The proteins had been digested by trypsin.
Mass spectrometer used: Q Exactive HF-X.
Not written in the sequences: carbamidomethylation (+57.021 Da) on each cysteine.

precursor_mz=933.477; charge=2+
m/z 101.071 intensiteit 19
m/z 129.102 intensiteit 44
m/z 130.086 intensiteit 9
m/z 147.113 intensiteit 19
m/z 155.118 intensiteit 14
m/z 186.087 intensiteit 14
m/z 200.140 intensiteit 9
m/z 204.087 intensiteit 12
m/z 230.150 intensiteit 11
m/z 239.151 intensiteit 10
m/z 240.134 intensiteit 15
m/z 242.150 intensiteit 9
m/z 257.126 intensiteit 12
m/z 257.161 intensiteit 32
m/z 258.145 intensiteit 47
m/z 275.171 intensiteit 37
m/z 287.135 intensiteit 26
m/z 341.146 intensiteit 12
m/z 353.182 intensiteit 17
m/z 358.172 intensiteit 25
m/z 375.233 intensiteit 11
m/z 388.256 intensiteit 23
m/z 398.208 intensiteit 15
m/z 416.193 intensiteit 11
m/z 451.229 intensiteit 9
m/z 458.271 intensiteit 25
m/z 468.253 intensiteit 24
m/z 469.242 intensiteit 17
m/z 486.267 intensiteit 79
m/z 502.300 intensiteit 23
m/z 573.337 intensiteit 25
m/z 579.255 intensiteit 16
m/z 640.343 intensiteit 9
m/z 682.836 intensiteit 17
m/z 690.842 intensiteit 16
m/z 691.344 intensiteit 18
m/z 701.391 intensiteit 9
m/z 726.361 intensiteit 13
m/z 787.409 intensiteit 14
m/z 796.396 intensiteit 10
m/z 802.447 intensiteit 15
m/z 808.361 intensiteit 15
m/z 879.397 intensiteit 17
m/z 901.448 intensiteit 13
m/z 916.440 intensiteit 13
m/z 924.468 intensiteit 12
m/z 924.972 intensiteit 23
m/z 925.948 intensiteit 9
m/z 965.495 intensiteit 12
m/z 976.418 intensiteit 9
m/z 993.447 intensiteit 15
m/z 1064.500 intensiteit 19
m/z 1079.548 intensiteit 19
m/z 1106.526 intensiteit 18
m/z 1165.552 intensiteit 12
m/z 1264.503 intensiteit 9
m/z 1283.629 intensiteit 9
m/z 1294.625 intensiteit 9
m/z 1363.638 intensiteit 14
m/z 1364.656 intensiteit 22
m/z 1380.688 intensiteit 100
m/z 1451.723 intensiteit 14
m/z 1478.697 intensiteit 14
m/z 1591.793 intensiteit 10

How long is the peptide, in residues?
The peptide has 17 residues.

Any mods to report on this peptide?
Negative.

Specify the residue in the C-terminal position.
Lysine (K).

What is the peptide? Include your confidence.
{"KTGQAPGFNYTQANIQK": "confident"}

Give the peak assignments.
101.07 = imm Q; 129.10 = y1-H2O; 130.09 = y1-NH3; 147.11 = y1; 186.09 = int. GQ; 230.15 = b2; 242.15 = int. IQ; 257.13 = int. GQA; 257.16 = y2-H2O; 258.15 = y2-NH3; 275.17 = y2; 287.14 = int. TGQ; 358.17 = int. TGQA; 388.26 = y3; 398.21 = b4-NH3; 416.19 = int. PGFN; 451.23 = b9++; 458.27 = a5; 468.25 = b5-H2O; 469.24 = b5-NH3; 486.27 = b5; 502.30 = y4; 573.34 = y5; 579.26 = int. PGFNY; 640.34 = b7; 682.84 = b13++; 690.84 = y12++; 691.34 = y12++ M+1; 701.39 = y6; 726.36 = y13++; 787.41 = b8; 796.40 = b15++; 802.45 = y7; 901.45 = b9; 924.47 = precursor-H2O++; 924.97 = precursor-NH3++; 965.50 = y8; 1064.50 = b10; 1079.55 = y9; 1165.55 = b11; 1283.63 = y11; 1364.66 = b13; 1380.69 = y12; 1451.72 = y13; 1478.70 = b14; 1591.79 = b15

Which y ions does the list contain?
y1, y2, y3, y4, y5, y6, y7, y8, y9, y11, y12 and y13.